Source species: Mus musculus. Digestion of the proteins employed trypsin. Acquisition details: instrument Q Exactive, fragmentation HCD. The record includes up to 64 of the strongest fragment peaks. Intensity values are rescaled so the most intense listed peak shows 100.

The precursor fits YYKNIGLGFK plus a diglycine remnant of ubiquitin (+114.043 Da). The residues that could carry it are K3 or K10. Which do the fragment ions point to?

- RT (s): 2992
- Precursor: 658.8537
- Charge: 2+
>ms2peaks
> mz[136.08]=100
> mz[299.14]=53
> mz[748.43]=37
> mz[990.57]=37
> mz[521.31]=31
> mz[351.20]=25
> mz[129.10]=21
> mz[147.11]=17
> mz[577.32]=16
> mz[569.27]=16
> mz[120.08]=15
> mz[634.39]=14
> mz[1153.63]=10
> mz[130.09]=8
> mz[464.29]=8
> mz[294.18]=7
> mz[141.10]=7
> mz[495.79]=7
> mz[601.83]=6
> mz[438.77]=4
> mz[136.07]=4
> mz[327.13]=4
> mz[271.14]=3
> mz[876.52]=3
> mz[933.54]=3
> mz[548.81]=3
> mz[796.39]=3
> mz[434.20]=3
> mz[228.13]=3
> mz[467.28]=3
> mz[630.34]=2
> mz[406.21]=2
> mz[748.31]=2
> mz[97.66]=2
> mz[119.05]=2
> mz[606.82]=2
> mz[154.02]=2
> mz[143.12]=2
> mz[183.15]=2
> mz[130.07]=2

The site that agrees with y(1) at 147.11, y(3) at 351.20 and y(5) at 521.31 is K3 and not K10. The peptide is YYK(+114.04)NIGLGFK, with the modification on K3.

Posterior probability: 0.99
Matched peaks: [(120.08, "F immonium"), (129.10, "y(1)-H2O"), (130.09, "y(1)-NH3"), (136.08, "Y immonium"), (147.11, "y(1)"), (228.13, "NI internal"), (294.18, "y(2)"), (299.14, "a(2)"), (327.13, "b(2)"), (351.20, "y(3)"), (406.21, "YK(+114.04) internal"), (464.29, "y(4)"), (495.79, "y(8)²⁺"), (521.31, "y(5)"), (569.27, "b(3)"), (577.32, "y(9)²⁺"), (634.39, "y(6)"), (748.43, "y(7)"), (796.39, "b(5)"), (990.57, "y(8)"), (1153.63, "y(9)")]